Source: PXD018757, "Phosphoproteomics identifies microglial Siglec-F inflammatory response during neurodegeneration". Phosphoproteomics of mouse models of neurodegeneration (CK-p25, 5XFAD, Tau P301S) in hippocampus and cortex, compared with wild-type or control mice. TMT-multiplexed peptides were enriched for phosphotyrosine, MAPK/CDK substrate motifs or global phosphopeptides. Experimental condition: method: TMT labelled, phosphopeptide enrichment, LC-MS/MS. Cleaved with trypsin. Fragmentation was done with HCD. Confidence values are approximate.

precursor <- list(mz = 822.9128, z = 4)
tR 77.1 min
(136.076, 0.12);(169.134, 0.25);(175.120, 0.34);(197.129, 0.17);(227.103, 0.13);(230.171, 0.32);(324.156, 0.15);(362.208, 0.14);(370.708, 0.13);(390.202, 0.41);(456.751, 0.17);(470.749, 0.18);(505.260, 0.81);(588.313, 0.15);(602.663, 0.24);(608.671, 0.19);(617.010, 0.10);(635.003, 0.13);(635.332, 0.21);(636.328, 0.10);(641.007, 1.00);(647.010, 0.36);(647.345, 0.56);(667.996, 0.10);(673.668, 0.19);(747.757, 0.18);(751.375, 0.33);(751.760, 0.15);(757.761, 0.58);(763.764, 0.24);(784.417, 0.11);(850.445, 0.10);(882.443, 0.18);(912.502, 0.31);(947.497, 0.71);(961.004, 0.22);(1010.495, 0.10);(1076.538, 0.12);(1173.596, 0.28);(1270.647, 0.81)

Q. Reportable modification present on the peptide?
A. Yes, it has a TMT 6/10/11-plex tag on the N-terminus, carbamidomethylation on C1, phosphorylation on S7 and a TMT 6/10/11-plex tag on K9.

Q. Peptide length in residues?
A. The peptide has 24 residues.

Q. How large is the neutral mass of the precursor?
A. 3287.622 Da, where the mass equals 4 times (m/z − 1.00728).

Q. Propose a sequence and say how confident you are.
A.
* (tmt)-C(cam)PPRAES(ph)PK(tmt)QVDDPPEPVYANVER (99%)

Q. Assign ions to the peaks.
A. 136.076 Y immonium | 169.134 PV-28 internal | 175.120 y1 | 197.129 PV internal | 227.103 PE internal | 230.171 tag ion | 324.156 PPE internal | 362.208 a1 | 370.708 b4^2 | 390.202 b1 | 470.749 b6^2 | 505.260 b7-98^2 | 588.313 y5 | 673.668 b13^3 | 751.375 y6 | 850.445 y7 | 912.502 PK(tmt)QVDD internal | 947.497 y8 | 961.004 b13-98^2 | 1076.538 y9 | 1173.596 y10 | 1270.647 y11

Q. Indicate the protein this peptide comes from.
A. Rho GTPase-activating protein 27 (Arhgap27, A2AB59), residues 209 to 232.

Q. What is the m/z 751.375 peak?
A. Peak at m/z 751.375, assigned y6: the last 6 residues (YANVER), charge 1+.

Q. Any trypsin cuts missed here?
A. The chain stayed uncut after R4 and K9, which makes 2.

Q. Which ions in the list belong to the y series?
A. y1, y5, y6, y7, y8, y9, y10 and y11.